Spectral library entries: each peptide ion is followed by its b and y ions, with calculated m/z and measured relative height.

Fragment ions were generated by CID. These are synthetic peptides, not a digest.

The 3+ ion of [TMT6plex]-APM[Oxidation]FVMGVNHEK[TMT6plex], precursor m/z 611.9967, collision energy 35
(301.207,333) = b1 / (321.692,333) = y3²⁺ / (376.276,833) = y1 /
(378.714,333) = y4²⁺ / (456.759,333) = y6²⁺ / (505.318,999) = y2 /
(522.279,333) = y7²⁺ / (545.295,166) = b3 / (571.813,166) = y8²⁺ /
(642.377,666) = y3 / (665.336,333) = b10²⁺ / (692.364,333) = b4 /
(729.857,333) = b11²⁺ / (756.420,500) = y4 / (767.391,500) = y11²⁺ /
(791.432,333) = b5 / (912.510,166) = y6 / (979.494,166) = b7 /
(1078.563,166) = b8

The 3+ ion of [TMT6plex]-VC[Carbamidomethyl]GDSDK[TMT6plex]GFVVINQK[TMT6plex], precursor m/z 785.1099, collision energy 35
(329.239,77) = b1 / (376.276,461) = y1 / (489.269,154) = b2 /
(504.334,154) = y2 / (610.821,77) = b7²⁺ / (618.377,307) = y3 /
(639.332,77) = b8²⁺ / (661.318,461) = b4 / (712.866,461) = b9²⁺ /
(731.461,692) = y4 / (745.977,999) = y9²⁺ / (762.400,999) = b10²⁺ /
(811.934,307) = b11²⁺ / (830.530,230) = y5 / (847.006,538) = y11²⁺ /
(863.377,538) = b6 / (868.476,230) = b12²⁺ / (925.498,154) = b13²⁺ /
(929.598,154) = y6 / (989.527,307) = b14²⁺ / (1013.046,230) = y14²⁺ /
(1076.667,77) = y7

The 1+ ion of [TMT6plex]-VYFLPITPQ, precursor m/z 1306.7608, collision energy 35
(492.302,302) = b2 / (555.314,46) = y5 / (639.370,465) = b3 /
(668.398,23) = y6 / (752.454,999) = b4 / (849.507,70) = b5 /
(962.591,232) = b6 / (1063.639,534) = b7 / (1160.692,116) = b8

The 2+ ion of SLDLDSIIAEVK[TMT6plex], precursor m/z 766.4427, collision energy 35
(316.150,30) = b3 / (376.276,999) = y1 / (429.234,20) = b4 /
(475.344,519) = y2 / (494.816,10) = y7²⁺ / (544.261,110) = b5 /
(552.329,20) = y8²⁺ / (604.387,490) = y3 / (608.871,50) = y9²⁺ /
(631.293,120) = b6 / (666.385,40) = y10²⁺ / (675.424,789) = y4 /
(722.927,70) = y11²⁺ / (744.377,699) = b7 / (788.508,649) = y5 /
(857.461,330) = b8 / (901.592,60) = y6 / (928.499,190) = b9 /
(988.624,80) = y7 / (1057.541,230) = b10 / (1103.651,50) = y8 /
(1156.610,569) = b11

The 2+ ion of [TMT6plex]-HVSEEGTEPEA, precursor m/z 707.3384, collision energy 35
(316.150,320) = y3 / (445.193,20) = y4 / (466.298,20) = b2 /
(485.246,10) = b7²⁺ / (549.767,180) = b8²⁺ / (598.293,60) = b9²⁺ /
(603.262,10) = y6 / (662.815,300) = b10²⁺ / (682.372,50) = b4 /
(732.305,20) = y7 / (811.415,60) = b5 / (868.436,30) = b6 /
(969.484,90) = b7 / (1098.526,999) = b8

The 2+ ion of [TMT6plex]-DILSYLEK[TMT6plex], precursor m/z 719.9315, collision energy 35
(345.197,879) = b1 / (376.276,679) = y1 / (458.281,669) = b2 /
(491.295,20) = y6²⁺ / (505.318,509) = y2 / (571.365,959) = b3 /
(618.402,639) = y3 / (658.397,480) = b4 / (781.466,539) = y4 /
(821.461,350) = b5 / (868.498,999) = y5 / (934.545,410) = b6 /
(981.582,929) = y6 / (1063.587,689) = b7 / (1094.666,480) = y7